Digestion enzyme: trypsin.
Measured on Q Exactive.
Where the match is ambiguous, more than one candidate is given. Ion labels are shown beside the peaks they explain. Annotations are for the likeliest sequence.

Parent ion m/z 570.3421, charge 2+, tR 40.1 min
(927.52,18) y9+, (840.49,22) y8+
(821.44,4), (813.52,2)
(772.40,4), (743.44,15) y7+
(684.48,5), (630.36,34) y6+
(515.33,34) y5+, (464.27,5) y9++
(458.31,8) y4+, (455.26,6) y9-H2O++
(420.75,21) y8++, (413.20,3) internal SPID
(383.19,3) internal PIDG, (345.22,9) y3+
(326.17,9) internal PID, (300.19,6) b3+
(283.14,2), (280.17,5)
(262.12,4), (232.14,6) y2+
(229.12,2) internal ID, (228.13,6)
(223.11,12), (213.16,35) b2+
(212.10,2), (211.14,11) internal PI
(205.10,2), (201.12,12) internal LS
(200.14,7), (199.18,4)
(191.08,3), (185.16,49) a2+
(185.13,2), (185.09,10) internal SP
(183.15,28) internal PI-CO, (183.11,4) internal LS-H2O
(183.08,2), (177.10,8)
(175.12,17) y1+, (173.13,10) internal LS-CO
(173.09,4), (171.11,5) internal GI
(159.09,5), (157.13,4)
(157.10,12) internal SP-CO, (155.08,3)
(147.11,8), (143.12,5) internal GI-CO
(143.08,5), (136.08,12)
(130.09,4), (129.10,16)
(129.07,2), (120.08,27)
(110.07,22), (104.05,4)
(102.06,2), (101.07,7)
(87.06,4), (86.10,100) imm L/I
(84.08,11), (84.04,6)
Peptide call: VLSPIDGIIGR 99%
Molecular formula: C51H90N14O15; Monoisotopic mass: 1138.6710 Da; Matched intensity: 70%; Bond coverage: 9 of 10; Order not shown by the fragments: V1-L2